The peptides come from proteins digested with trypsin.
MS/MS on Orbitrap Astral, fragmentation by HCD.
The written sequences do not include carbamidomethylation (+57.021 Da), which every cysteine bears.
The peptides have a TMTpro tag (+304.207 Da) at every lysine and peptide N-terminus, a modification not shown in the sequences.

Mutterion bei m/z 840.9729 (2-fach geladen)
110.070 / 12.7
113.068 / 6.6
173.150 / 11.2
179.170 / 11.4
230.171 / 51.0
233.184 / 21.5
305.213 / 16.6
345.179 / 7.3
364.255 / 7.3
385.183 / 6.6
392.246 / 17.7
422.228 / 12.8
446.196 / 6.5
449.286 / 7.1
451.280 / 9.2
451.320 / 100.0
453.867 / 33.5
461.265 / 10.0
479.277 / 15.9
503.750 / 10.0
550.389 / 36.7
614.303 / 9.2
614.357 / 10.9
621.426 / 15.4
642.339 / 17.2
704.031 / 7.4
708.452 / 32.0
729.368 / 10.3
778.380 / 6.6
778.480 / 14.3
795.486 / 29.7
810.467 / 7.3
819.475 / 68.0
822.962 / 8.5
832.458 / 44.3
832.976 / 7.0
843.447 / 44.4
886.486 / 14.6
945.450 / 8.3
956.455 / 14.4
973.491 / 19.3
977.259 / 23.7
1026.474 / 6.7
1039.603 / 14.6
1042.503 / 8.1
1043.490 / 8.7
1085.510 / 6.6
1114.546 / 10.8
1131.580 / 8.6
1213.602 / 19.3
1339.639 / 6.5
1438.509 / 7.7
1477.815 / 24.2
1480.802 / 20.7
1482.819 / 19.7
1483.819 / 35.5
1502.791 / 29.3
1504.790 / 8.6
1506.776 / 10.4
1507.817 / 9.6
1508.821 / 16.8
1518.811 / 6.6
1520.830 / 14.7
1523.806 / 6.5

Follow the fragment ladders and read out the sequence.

Precursor: m/z 840.9729; charge: 2+; neutral mass: 1679.931 Da.

Series: y; read from: C-terminus; start: water plus a proton (19.018):
y1 451.320: +432.302 = K(+304.21)
y2 550.389: +99.069 = V
y3 621.426: +71.037 = A
y4 708.452: +87.026 = S
y5 795.486: +87.034 = S
y7 1039.603: +244.117 = perhaps F + P, or L/I + M (order unknown)
The gap from the last y ion to the whole peptide (MH+) is 641.34, which corresponds to an open gap

The b-ion series, read from the N-terminus, with a start of 1.007 (one proton):
b1 392.246: +391.239 = S with the terminal +304.21
b2 479.277: +87.031 = S
b3 642.339: +163.062 = Y
b4 729.368: +87.029 = S
b6 973.491: +244.123 = perhaps F + P, or L/I + M (order unknown)

The complement of y 795.486 lies 157.09 from b 729.368: R(+0.98)

We match the spectrum to SSYSR(cit)SSAVK, calculated mass 1679.934 Da.

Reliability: 0.90
Peak labels: y1 +K = 451.320 | y2 +V = 550.389 | y3 +A = 621.426 | y4 +S = 708.452 | y5 +S = 795.486 | y7 +SR(cit) = 1039.603 | b1 +S = 392.246 | b2 +S = 479.277 | b3 +Y = 642.339 | b4 +S = 729.368 | b6 +R(cit)S = 973.491 | b2-H2O = 461.265 | b6-NH3 = 956.455 | b7-H2O = 1042.503 | b7-NH3 = 1043.490 | b8-NH3 = 1114.546 | b9-NH3 = 1213.602 | a1 = 364.255 | a2 = 451.280 | precursor-NH3++ = 832.458 | tag ion = 305.213